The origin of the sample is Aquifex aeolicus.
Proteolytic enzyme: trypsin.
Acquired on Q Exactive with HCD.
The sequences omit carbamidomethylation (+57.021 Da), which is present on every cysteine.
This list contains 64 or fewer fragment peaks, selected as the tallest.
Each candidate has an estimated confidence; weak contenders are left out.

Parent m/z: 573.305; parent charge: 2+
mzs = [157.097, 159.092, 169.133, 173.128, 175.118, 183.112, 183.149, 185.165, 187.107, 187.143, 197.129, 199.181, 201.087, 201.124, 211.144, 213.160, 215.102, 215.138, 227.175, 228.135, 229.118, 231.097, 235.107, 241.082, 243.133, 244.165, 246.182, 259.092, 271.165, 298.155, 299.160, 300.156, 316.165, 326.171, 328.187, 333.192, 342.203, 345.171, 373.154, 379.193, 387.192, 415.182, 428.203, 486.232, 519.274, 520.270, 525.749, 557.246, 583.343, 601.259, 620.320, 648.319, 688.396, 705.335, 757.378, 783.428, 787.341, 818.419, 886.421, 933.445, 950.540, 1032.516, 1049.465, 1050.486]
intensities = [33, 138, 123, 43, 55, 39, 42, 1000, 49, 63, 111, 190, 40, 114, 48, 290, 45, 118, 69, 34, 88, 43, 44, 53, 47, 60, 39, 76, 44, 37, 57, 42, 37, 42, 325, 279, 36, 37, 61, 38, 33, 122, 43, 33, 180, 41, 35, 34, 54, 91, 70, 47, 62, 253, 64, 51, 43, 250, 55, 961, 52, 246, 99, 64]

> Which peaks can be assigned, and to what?
- immonium W, 159.092
- a2, 185.165
- internal VD-CO, 187.107
- internal DL-CO, 201.124
- b2, 213.160
- internal VD, 215.102
- internal DL, 229.118
- internal LGE, 300.156
- y2-NH3, 316.165
- b3, 328.187
- y2, 333.192
- internal DLGE, 415.182
- internal LGEW, 486.232
- y3, 519.274
- y4, 648.319
- y5, 705.335
- y6, 818.419
- y7, 933.445
- y8, 1032.516

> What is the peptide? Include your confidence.
#1 IVDLGEWWK	very high

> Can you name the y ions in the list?
y2, y3, y4, y5, y6, y7 and y8.